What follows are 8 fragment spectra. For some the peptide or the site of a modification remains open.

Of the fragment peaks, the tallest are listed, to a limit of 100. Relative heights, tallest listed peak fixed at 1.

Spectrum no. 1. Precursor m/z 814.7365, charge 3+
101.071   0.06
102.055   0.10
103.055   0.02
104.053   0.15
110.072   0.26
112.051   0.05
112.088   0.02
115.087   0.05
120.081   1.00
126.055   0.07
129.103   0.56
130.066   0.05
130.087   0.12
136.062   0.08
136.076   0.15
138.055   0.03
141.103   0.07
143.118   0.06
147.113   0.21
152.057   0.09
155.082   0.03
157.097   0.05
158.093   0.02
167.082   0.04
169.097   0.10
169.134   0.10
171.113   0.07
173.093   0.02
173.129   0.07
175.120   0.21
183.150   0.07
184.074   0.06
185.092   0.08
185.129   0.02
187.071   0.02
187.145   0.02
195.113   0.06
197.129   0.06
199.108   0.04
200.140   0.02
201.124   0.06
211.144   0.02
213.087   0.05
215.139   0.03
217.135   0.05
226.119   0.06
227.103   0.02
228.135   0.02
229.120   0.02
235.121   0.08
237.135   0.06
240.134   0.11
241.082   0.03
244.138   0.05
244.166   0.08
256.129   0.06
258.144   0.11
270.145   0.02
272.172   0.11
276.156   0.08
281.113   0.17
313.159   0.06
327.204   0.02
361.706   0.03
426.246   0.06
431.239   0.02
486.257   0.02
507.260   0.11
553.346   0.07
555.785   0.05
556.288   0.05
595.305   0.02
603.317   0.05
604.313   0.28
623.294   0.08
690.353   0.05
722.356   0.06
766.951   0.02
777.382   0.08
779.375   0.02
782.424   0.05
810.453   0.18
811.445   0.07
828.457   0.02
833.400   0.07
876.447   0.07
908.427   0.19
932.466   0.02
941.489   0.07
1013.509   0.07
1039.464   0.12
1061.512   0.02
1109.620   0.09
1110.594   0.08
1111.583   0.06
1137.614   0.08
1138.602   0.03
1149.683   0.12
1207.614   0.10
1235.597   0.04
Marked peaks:
* 147.113 = y1
* 276.156 = y2
* 603.317 = y5
* 690.353 = y6
* 777.382 = y7
* 876.447 = y8
* 1013.509 = y9
* 507.260 = y9++
* 555.785 = y10++
* 1207.614 = y11
* 604.313 = y11++
* 244.138 = b2
* 623.294 = b5
* 722.356 = b6
* 908.427 = b8
* 1039.464 = b9
* 1235.597 = b11
* 833.400 = b15++
* 129.103 = y1-H2O
* 130.087 = y1-NH3
* 258.144 = y2-H2O
* 130.066 = y2-NH3++
* 595.305 = y11-H2O++
* 313.159 = b3-H3PO4
* 426.246 = b4-H3PO4
* 810.453 = b8-H3PO4
* 941.489 = b9-H3PO4
* 1137.614 = b11-H3PO4
* 431.239 = VPPH internal
* 102.055 = imm. E
* 104.053 = imm. M
* 110.072 = imm. H
* 112.088 = imm. R-NH3
* 556.288 = y10++ M+1
ID: RSS[+79.9663]LVVADMPVPPHVSSPMVEK, favoured, 75%; alternatively RS[+79.9663]SLVVADMPVPPHVSSPMVEK, outside chance, 20%
Too few site-determining ions to place the modification firmly.
Source protein: WD repeat protein (NCU01658, V5INC4)
Position in protein: 1287-1308

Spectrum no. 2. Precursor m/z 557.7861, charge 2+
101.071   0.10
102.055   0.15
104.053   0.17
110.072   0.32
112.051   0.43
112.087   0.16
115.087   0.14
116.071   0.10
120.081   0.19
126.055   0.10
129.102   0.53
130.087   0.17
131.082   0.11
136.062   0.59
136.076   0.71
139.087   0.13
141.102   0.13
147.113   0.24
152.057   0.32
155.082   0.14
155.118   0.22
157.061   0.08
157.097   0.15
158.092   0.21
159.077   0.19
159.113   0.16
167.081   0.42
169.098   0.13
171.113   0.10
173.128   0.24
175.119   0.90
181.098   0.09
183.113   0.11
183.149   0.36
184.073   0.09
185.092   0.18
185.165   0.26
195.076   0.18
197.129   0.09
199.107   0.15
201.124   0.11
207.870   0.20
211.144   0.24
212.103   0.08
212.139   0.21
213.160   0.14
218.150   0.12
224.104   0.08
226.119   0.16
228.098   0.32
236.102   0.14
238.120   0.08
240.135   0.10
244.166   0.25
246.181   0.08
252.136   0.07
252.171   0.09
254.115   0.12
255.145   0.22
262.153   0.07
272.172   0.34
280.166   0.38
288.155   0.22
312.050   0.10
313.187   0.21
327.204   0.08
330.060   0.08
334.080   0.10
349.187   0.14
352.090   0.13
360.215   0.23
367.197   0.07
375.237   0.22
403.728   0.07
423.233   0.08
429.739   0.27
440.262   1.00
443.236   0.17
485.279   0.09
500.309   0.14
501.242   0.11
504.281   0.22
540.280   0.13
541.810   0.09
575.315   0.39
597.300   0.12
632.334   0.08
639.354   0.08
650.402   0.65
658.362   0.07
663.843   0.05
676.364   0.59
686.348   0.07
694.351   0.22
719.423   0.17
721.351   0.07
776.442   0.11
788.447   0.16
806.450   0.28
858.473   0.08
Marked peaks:
* 175.119 = y1
* 272.172 = y2
* 440.262 = y4
* 650.402 = y6
* 501.242 = y9++
* 211.144 = b2
* 158.092 = y1-NH3
* 255.145 = y2-NH3
* 423.233 = y4-NH3
* 719.423 = y7-H3PO4
* 360.215 = y7-H3PO4++
* 806.450 = y8-H3PO4
* 403.728 = y8-H3PO4++
* 280.166 = b3-H2O
* 367.197 = b4-H3PO4
* 183.149 = a2
* 334.080 = PSS[+79.9663]-H2O internal
* 352.090 = PSS[+79.9663] internal
* 112.087 = imm. R-NH3
ID: LPSS[+79.9663]PLPAPR, secure, 98%
Theoretical neutral mass: 1113.5584 Da
Bonds covered: 6 of 9
Source protein: HECT-type E3 ubiquitin transferase (NCU09866, V5IM79)
Position in protein: 23-32
Stretches of unproven order: S3-S4, P5-L6, P7-A8

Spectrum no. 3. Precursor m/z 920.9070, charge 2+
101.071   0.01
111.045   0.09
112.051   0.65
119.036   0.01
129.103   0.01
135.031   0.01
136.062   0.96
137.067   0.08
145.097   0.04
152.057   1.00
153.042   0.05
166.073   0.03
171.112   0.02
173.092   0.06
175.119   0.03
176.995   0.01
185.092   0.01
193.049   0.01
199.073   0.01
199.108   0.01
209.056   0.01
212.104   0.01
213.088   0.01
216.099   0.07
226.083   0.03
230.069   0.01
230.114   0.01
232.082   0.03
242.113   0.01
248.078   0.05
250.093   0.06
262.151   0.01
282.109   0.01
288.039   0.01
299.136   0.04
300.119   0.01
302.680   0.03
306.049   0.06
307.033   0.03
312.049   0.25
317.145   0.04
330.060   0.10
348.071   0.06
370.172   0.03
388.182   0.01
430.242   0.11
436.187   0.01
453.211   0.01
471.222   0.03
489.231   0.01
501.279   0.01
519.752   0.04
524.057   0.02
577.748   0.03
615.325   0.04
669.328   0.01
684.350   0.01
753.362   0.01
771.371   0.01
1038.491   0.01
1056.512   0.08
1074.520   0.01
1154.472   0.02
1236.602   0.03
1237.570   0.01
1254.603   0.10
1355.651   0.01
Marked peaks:
* 175.119 = y1
* 262.151 = y2
* 430.242 = y4
* 501.279 = y5
* 615.325 = y7
* 577.748 = y12++
* 173.092 = b2
* 388.182 = b4
* 489.231 = b5
* 684.350 = y8-H3PO4
* 771.371 = y9-H3PO4
* 1056.512 = y12-H3PO4
* 1254.603 = y14-H3PO4
* 1355.651 = y15-H3PO4
* 242.113 = b3-H2O
* 370.172 = b4-H2O
* 471.222 = b5-H2O
* 669.328 = b7-H2O
* 145.097 = a2
* 101.071 = imm. Q
ID: TASQTPTPSTSS[+79.9663]GGAPASR, uncertain, 55%; alternatively TASQTPTPSTS[+79.9663]SGGAPASR, outside chance, 25%; alternatively anything else, outside chance, 20%
Too few site-determining ions to place the modification firmly.

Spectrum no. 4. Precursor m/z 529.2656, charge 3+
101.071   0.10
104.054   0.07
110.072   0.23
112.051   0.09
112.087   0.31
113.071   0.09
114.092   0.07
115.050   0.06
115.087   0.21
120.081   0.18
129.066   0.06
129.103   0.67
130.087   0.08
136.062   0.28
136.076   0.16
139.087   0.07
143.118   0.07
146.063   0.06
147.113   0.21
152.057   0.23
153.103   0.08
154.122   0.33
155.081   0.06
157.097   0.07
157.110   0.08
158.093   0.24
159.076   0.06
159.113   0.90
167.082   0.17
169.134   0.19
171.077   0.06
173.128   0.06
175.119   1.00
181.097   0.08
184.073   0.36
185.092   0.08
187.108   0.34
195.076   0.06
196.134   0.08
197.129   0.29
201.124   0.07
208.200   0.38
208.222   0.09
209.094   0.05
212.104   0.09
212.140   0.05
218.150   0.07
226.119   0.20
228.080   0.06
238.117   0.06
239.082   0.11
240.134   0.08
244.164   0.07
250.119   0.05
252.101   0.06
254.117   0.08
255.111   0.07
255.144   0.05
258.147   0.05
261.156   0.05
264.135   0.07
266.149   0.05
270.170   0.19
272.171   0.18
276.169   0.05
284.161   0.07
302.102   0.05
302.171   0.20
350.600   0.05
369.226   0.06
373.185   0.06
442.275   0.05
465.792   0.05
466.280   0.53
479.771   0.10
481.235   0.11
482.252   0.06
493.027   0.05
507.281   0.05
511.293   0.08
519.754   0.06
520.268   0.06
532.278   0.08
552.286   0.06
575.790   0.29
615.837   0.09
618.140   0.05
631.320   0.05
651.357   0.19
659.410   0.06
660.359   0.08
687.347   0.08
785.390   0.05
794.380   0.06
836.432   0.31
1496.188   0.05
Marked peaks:
* 175.119 = y1
* 272.171 = y2
* 369.226 = y3
* 466.280 = y4
* 187.108 = b2
* 258.147 = b3
* 157.110 = y1-H2O
* 158.093 = y1-NH3
* 255.144 = y2-NH3
* 615.837 = y11-H3PO4++
* 651.357 = y12-H3PO4++
* 240.134 = b3-H2O
* 159.113 = a2
* 101.071 = imm. Q
* 112.087 = imm. R-NH3
ID: SVASQNRPVT[+79.9663]PPPR, favoured, 70%; alternatively SVAS[+79.9663]QNRPVTPPPR, outside chance, 20%
Too few site-determining ions to place the modification firmly.
Source protein: AMI1 protein (eat-3, Q7SDY4)
Position in protein: 716-729

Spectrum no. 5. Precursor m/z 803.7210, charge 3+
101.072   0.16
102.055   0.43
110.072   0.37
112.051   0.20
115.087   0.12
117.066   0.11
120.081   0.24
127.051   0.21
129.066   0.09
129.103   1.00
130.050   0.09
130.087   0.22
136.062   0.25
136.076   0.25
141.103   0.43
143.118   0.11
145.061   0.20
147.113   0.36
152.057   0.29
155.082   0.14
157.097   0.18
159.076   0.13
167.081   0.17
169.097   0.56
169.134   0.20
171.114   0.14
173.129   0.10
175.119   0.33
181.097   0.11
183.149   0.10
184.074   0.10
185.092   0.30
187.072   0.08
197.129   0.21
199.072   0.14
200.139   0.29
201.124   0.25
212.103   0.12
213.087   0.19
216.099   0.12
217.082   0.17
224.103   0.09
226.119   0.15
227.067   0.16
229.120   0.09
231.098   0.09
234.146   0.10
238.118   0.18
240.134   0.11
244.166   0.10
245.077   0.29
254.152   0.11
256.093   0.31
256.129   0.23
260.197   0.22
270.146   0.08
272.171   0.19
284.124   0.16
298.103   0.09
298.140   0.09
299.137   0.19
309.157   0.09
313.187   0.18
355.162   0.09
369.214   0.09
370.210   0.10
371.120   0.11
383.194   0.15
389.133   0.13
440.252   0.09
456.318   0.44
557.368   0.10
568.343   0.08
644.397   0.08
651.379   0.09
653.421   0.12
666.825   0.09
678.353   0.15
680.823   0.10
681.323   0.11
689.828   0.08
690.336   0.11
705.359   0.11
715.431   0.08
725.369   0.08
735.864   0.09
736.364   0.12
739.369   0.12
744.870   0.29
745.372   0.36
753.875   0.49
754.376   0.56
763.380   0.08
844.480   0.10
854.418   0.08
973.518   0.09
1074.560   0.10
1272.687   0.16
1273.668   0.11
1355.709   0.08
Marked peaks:
* 147.113 = y1
* 260.197 = y2
* 456.318 = y4
* 557.368 = y5
* 644.397 = y6
* 715.431 = y7
* 844.480 = y8
* 973.518 = y9
* 1074.560 = y10
* 1272.687 = y12
* 145.061 = b2
* 389.133 = b4
* 129.103 = y1-H2O
* 130.087 = y1-NH3
* 1355.709 = y13-H3PO4
* 678.353 = y13-H3PO4++
* 127.051 = b2-H2O
* 256.093 = b3-H2O
* 371.120 = b4-H2O
* 117.066 = a2
* 102.055 = imm. E
ID: GSEDPASLAKT[+79.9663]PTTEEASTPVLK, probable, 90%; alternatively GSEDPASLAKTPT[+79.9663]TEEASTPVLK, outside chance, 5%
Too few site-determining ions to place the modification firmly.
Theoretical neutral mass: 2408.1360 Da
Bonds covered: 12 of 22
Source protein: DUF4045 domain-containing protein (NCU00219, Q7RXK8)
Position in protein: 549-571
Stretches of unproven order: G1-S2, E3-D4, P5-T11, P12-T13, P20-V21

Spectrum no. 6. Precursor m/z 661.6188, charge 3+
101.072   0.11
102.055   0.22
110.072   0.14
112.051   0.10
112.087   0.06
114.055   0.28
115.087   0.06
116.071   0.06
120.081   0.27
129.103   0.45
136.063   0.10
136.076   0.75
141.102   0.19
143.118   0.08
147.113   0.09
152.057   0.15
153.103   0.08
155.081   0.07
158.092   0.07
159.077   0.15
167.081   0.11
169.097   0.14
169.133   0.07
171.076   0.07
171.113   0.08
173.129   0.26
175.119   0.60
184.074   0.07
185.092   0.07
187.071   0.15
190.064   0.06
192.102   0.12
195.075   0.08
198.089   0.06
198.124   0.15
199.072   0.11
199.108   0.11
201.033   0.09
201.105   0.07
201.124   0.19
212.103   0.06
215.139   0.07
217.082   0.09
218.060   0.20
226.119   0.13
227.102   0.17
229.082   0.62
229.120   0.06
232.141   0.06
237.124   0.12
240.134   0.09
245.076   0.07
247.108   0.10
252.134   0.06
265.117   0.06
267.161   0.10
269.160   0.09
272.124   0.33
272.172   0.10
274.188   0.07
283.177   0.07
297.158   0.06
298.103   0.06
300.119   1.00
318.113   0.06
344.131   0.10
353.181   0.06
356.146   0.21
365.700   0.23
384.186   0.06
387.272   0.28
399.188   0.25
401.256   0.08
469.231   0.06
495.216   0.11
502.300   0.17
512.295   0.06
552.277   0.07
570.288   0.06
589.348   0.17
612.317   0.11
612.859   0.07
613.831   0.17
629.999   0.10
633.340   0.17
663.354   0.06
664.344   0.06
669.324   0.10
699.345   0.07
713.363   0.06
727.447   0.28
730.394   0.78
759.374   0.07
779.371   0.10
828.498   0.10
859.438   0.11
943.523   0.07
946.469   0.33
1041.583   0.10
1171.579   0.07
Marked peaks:
* 175.119 = y1
* 274.188 = y2
* 387.272 = y3
* 502.300 = y4
* 633.340 = y5
* 730.394 = y6
* 365.700 = y6++
* 859.438 = y7
* 946.469 = y8
* 114.055 = b1
* 229.082 = b2
* 300.119 = b3
* 399.188 = b4
* 158.092 = y1-NH3
* 713.363 = y6-NH3
* 1171.579 = y11-H3PO4
* 272.124 = a3
* 344.131 = PMD internal
* 102.055 = imm. E
* 112.087 = imm. R-NH3
ID: [+42.0106]-ADAVEDAGS[+79.9663]VSEPMDLVR, probable, 95%
Theoretical neutral mass: 1981.8340 Da
Bonds covered: 12 of 17
Source protein: LSM complex subunit LSM3 (LSM3, Q7S1Q3)
Position in protein: 2-19
Stretches of unproven order: E5-V10

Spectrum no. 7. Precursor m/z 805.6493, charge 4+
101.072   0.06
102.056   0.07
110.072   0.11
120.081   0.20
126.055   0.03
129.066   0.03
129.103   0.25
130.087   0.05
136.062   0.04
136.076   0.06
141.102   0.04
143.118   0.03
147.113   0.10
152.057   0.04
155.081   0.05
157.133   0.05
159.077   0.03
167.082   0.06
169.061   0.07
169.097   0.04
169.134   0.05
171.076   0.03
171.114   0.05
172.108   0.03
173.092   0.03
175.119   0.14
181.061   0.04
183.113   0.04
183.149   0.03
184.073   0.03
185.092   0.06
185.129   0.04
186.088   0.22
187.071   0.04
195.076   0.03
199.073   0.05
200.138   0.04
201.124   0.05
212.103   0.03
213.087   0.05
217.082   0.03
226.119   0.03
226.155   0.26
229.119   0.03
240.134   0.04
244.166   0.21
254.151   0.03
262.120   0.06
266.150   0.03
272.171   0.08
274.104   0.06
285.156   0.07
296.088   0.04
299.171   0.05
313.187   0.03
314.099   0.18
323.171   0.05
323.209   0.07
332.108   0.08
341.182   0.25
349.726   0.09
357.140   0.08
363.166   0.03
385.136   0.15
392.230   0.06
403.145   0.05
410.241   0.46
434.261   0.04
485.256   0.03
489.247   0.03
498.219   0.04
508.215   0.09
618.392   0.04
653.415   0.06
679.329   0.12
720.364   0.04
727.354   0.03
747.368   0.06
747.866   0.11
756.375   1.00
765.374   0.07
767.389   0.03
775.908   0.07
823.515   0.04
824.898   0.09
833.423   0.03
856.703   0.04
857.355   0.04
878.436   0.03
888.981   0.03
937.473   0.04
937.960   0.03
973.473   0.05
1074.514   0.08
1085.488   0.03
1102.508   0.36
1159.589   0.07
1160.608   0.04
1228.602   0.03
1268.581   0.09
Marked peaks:
* 147.113 = y1
* 434.261 = y4
* 618.392 = y6
* 1159.589 = y11
* 824.898 = y15++
* 937.473 = y17++
* 217.082 = b2
* 332.108 = b3
* 403.145 = b4
* 129.103 = y1-H2O
* 130.087 = y1-NH3
* 1228.602 = y12-H3PO4
* 775.908 = y15-H3PO4++
* 199.073 = b2-H2O
* 314.099 = b3-H2O
* 385.136 = b4-H2O
* 498.219 = b5-H2O
* 1102.508 = b11-NH3
* 102.056 = a1
* 274.104 = SDA internal
* 285.156 = GQV internal
* 299.171 = LGQ internal
* 323.209 = PKP internal
* 363.166 = TFN internal
* 101.072 = imm. Q
* 120.081 = imm. F
ID: ESDALGQVATFNLPKPPKS[+79.9663]PEEADLASSLK, probable, 90%
Theoretical neutral mass: 3218.5748 Da
Bonds covered: 9 of 29
Source protein: ATP synthase subunit H (NCU03199, Q7SGX0)
Position in protein: 56-85
Stretches of unproven order: E1-S2, L5-L13, P14-K15, P16-S19, P20-D24, L25-A26, S27-L29

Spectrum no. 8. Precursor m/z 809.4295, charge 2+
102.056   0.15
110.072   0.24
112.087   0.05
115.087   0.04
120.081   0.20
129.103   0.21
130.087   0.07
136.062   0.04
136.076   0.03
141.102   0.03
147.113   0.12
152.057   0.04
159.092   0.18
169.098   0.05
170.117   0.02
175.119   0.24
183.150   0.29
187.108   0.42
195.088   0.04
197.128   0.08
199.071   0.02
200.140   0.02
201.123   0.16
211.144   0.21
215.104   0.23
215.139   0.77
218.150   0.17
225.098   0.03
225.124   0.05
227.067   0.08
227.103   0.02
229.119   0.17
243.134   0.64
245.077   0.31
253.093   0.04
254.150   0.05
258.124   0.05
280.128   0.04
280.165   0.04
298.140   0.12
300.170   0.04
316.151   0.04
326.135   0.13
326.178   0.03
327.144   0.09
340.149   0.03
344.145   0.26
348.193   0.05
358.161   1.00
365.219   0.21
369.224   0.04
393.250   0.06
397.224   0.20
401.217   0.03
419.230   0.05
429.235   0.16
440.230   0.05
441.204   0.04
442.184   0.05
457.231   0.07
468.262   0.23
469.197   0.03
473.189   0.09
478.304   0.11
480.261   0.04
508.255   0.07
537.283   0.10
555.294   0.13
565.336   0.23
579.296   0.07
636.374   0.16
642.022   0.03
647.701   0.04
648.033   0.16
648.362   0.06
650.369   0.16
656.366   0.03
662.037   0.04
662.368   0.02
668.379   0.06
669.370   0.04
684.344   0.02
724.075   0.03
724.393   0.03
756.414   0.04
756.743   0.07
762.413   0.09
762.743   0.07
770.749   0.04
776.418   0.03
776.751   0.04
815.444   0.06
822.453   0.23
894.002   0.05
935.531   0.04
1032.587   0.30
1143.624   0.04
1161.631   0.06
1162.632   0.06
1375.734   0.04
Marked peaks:
* 147.113 = y1
* 218.150 = y2
* 365.219 = y3
* 478.304 = y4
* 565.336 = y5
* 636.374 = y6
* 822.453 = y7
* 935.531 = y8
* 1032.587 = y9
* 1161.631 = y10
* 1375.734 = y12
* 243.134 = b2
* 358.161 = b3
* 457.231 = b4
* 129.103 = y1-H2O
* 130.087 = y1-NH3
* 200.140 = y2-H2O
* 201.123 = y2-NH3
* 348.193 = y3-NH3
* 1143.624 = y10-H2O
* 225.124 = b2-H2O
* 340.149 = b3-H2O
* 215.139 = a2
* 429.235 = a4
* 183.150 = PI-CO internal
* 187.108 = DV-CO internal
* 211.144 = PI internal
* 215.104 = DV internal
* 227.067 = ED-H2O internal
* 227.103 = EP internal
* 229.119 = VE internal
* 245.077 = ED internal
* 258.124 = WA internal
* 300.170 = IW internal
* 326.135 = EDV-H2O internal
* 344.145 = EDV internal
* 397.224 = PIW internal
* 419.230 = ASLF internal
* 468.262 = PIWA internal
* 473.189 = EDVE internal
* 555.294 = PIWAS internal
* 668.379 = PIWASL internal
* 102.056 = imm. E
* 120.081 = imm. F
* 159.092 = imm. W
* 1162.632 = y10 M+1
ID: IEDVEPIWASLFAK, secure, 99%
Theoretical neutral mass: 1616.8450 Da
Bonds covered: 12 of 13
Source protein: Large ribosomal subunit protein P1 (NCU08960, Q7S796)
Position in protein: 36-49
Stretches of unproven order: I1-E2

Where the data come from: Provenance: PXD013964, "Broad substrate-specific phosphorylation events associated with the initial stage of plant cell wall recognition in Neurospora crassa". Taxonomy: Neurospora crassa. Protease: trypsin. For these measurements the instrument was Q Exactive.